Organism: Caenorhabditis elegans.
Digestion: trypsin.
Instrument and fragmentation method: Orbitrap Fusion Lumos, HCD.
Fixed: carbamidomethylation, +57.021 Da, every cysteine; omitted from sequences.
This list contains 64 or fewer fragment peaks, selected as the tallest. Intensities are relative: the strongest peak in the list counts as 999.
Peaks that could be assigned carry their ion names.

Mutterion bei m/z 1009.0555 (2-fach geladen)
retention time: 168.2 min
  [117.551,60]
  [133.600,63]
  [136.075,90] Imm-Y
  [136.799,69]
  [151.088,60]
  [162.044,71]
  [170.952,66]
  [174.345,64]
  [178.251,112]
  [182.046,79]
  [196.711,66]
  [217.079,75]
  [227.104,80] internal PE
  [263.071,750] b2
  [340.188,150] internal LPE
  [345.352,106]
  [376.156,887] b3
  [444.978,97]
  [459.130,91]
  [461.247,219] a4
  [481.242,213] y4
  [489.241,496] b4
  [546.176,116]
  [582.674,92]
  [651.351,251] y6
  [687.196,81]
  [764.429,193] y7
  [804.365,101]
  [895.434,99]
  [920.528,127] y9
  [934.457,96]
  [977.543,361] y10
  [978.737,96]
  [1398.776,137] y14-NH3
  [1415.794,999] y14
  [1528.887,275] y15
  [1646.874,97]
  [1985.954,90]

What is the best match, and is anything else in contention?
{"DM(+15.99)IILPELVGGVIGIYNGK": "firm"}

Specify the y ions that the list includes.
y4, y6, y7, y9, y10, y14 and y15.

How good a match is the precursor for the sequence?
Calculated m/z 1009.0556 implies an error of -0.1 ppm.